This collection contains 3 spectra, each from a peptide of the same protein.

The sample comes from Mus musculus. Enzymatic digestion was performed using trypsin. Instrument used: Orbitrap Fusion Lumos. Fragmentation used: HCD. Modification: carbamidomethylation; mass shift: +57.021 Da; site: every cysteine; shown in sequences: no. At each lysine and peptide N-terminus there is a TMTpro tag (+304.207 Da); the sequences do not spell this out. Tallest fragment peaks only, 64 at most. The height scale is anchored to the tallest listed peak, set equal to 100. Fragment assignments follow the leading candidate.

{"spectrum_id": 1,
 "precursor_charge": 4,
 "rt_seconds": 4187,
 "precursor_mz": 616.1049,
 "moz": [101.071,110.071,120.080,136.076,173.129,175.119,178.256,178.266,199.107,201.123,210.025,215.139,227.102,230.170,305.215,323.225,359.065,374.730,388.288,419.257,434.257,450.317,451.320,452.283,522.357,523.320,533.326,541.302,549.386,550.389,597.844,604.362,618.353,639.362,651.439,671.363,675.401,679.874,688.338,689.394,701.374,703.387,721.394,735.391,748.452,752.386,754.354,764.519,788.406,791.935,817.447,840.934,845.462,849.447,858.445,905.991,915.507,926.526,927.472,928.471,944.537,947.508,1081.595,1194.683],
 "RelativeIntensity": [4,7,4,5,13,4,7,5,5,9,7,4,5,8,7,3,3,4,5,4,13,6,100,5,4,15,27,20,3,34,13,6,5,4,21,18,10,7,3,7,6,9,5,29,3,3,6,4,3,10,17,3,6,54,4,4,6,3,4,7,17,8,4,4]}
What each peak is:
ion	m/z
immonium Q	101.071
immonium H	110.071
int TV-28	173.129
int TV	201.123
int IT	215.139
whole tag	305.215
b1	434.257
y1	451.320
b2	533.326
b7(2+)	541.302
y2	550.389
b8(2+)	597.844
y3	651.439
b9(2+)	671.363
b10(2+)	735.391
y4	764.519
b11(2+)	791.935
b12-17(2+)	840.934
b5	845.462
b12(2+)	849.447
b13(2+)	905.991
b6-18	926.526
b6	944.537
b14-18(2+)	947.508
b7	1081.595
b8	1194.683
Plausible peptides:
1. EVPNTVHLM(ox)QLDITVK | 99%
Apparently also in the isolation window: VAEAIQAAVQEQQR/3 at m/z 615.68, with y1 175.119, b3 604.362, b4 675.401, y5 688.338, y7 858.445

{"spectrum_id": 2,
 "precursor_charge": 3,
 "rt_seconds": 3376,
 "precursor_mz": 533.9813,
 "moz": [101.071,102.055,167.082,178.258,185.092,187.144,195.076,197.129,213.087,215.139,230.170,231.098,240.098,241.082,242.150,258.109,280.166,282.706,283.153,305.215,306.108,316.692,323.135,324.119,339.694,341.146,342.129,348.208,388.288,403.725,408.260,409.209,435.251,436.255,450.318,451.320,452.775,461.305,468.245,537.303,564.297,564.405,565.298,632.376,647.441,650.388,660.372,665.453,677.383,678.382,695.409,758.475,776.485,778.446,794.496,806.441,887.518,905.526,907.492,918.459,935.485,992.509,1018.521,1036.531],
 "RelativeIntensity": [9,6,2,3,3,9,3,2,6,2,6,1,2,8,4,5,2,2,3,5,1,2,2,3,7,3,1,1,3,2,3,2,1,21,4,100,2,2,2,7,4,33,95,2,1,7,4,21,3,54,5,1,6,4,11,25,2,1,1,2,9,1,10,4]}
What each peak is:
ion	m/z
immonium Q	101.071
immonium E	102.055
int TI-28	187.144
int TI-18	197.129
int ET-18	213.087
int TI	215.139
int ET	231.098
int QE-18	240.098
int LQ	242.150
int QE	258.109
y2(2+)	282.706
whole tag	305.215
a1	408.260
b1	436.255
y1	451.320
y5-18(2+)	452.775
a2	537.303
y2	564.405
b2	565.298
y3-18	647.441
a3	650.388
b3-18	660.372
y3	665.453
b3	678.382
y4-18	776.485
a4	778.446
y4	794.496
b4	806.441
y5-17	905.526
a5	907.492
b5-17	918.459
b5	935.485
b6-18	1018.521
b6	1036.531
Plausible peptides:
1. MELQETIK | 99%

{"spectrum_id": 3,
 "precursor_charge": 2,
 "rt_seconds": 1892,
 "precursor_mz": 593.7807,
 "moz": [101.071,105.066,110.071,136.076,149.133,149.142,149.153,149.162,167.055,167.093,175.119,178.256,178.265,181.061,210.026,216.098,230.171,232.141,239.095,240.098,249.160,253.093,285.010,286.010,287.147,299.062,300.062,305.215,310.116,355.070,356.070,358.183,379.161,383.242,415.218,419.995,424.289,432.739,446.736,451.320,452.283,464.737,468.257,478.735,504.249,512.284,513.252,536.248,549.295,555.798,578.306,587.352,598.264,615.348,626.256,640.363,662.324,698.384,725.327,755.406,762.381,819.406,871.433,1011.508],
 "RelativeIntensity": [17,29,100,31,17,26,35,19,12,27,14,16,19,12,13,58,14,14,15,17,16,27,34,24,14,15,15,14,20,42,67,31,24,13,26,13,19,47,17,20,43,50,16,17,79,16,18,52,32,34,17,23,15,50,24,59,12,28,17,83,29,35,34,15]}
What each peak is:
ion	m/z
immonium H	110.071
immonium Y	136.076
whole tag	305.215
int GHD	310.116
a1	424.289
b1	452.283
b5(2+)	478.735
b6(2+)	536.248
a2	587.352
b2	615.348
b3-64	698.384
b4-64	755.406
b3	762.381
b4	819.406
Plausible peptides:
1. FYM(ox)GHDP | 98%

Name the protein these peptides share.
NADH dehydrogenase [ubiquinone] 1 alpha subcomplex subunit 6 (Ndufa6, Q9CQZ5).

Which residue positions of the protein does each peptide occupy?
EVPNTVHLMQLDITVK (45-60), MELQETIK (91-98), FYMGHDP (125-131).

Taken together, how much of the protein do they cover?
Of 131 residues, they cover 31 (24%).